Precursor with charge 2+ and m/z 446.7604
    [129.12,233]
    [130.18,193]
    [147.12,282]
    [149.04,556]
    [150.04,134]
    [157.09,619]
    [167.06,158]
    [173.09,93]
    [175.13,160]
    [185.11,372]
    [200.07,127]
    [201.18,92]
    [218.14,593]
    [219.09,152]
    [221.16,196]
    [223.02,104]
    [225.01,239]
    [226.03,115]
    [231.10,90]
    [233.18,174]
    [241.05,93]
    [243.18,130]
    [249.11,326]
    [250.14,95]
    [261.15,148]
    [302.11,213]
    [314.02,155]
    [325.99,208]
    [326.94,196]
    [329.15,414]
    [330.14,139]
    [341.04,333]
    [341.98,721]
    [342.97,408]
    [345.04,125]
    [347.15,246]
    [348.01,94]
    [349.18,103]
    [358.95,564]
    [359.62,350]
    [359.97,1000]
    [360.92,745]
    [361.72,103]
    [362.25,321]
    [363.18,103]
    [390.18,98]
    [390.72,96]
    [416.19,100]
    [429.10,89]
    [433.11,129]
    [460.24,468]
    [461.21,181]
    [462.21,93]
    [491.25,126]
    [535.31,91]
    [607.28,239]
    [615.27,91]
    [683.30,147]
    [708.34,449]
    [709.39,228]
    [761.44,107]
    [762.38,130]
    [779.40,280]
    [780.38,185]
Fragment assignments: y1 at 147.12 | y2 at 218.14 | y3 at 347.15 | y4 at 460.24 | y5 at 607.28 | y6 at 708.34 | y7 at 779.40 | y7++ at 390.18 | b2 at 185.11 | y1-H2O at 129.12 | y2-H2O at 200.07 | y7-NH3 at 762.38 | b2-H2O at 167.06 | a2 at 157.09 | y4 M+1 at 461.21 | y6 M+1 at 709.39
Rank 1: LATFLEAK (confidence 0.99)
Elemental formula: C42H69N9O12
Calculated mass: 891.5066 Da
Cleavages seen: 7 of 7
Protein: Deoxyribodipyrimidine photo-lyase (Tery_1113, Q116U8)
Residues: 87-94
Precursor neutral mass: 891.506 Da
Residues whose order the peaks leave open: none

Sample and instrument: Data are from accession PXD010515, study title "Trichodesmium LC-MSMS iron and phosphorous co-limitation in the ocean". This sample is of Trichodesmium erythraeum IMS101 origin. Conditions of this sample: strain: IMS101. The enzyme used for digestion was trypsin. Note that the instrument was Orbitrap Fusion. Low-resolution MS/MS; allow 0.5 m/z on fragment masses.